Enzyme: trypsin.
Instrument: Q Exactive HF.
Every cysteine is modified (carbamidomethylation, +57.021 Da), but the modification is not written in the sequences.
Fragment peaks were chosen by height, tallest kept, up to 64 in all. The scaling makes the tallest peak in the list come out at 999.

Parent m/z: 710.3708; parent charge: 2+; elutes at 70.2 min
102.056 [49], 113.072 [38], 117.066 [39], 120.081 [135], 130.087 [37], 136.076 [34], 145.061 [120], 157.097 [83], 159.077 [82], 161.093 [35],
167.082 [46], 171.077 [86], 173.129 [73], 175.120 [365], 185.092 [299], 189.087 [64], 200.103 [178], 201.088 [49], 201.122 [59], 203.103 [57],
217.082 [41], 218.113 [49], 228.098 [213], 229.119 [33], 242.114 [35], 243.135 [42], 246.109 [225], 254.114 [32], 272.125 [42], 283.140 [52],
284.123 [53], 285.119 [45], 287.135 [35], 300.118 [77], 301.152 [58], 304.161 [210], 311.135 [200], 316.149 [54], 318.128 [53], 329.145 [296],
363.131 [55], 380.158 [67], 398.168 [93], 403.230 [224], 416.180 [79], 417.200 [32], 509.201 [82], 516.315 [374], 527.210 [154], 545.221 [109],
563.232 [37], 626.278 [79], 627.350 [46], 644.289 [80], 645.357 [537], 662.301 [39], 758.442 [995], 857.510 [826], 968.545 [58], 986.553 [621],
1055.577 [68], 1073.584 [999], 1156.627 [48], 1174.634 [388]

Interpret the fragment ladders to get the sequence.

The precursor m/z of 710.3708 at charge 2+ translates to a neutral mass of 1418.727 Da.

y ladder (C-terminus first), start = water + proton (19.018):
y1 175.120: +156.102 = R
y2 304.161: +129.041 = E
y3 403.230: +99.069 = V
y4 516.315: +113.085 = L/I
y5 645.357: +129.042 = E
y6 758.442: +113.085 = L/I
y7 857.510: +99.068 = V
y8 986.553: +129.043 = E
y9 1073.584: +87.031 = S
y10 1174.634: +101.050 = T
Last y ion to MH+: 245.10 = a mass that would fit M + N

b ions, from the N-terminus, starting at a proton (1.007):
b2 145.061: +144.054 = a mass that would fit G + S
b3 246.109: +101.048 = T
b? 563.232: +317.123 = a mass that would fit M + W
b? 662.301: +99.069 = V

These steps get as far as [144.054 Da]TTSEVLELVER, leaving the gaps open. Read L as L or I.

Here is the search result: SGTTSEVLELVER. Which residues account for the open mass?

SG weighs 144.053, for the gap of 144.054.
The peptide's calculated mass is 1418.725 Da.

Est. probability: 0.99
Annotated peaks:
| m/z | ion |
|---|---|
| 1073.584 | y9 |
| 758.442 | y6 |
| 857.510 | y7 |
| 986.553 | y8 |
| 645.357 | y5 |
| 1174.634 | y10 |
| 516.315 | y4 |
| 175.120 | y1 |
| 185.092 | int(TT-18) |
| 329.145 | b4-18 |
| 246.109 | b3 |
| 403.230 | y3 |
| 228.098 | b3-18 |
| 304.161 | y2 |
| 145.061 | b2 |
| 545.221 | b6-18 |
| 171.077 | int(TS-18) |
| 159.077 | int(GT) |
| 644.289 | b7-18 |
| 416.180 | b5-18 |
| 300.118 | int(TSE-18) |
| 1055.577 | y9-18 |
| 189.087 | int(TS) |
| 201.122 | int(EV-28) |
| 968.545 | y8-18 |
| 203.103 | int(TT) |
| 316.149 | int(SEV) |
| 318.128 | int(TSE) |
| 102.056 | immonium E |
| 218.113 | a3 |
| 1156.627 | y10-18 |
| 627.350 | y5-18 |
| 243.135 | int(LE) |
| 217.082 | int(SE) |
| 662.301 | b7 |
| 117.066 | a2 |
| 563.232 | b6 |
| 161.093 | int(TS-28) |
| 287.135 | y2-17 |
| 229.119 | int(EV) |
| 417.200 | int(TSEV) |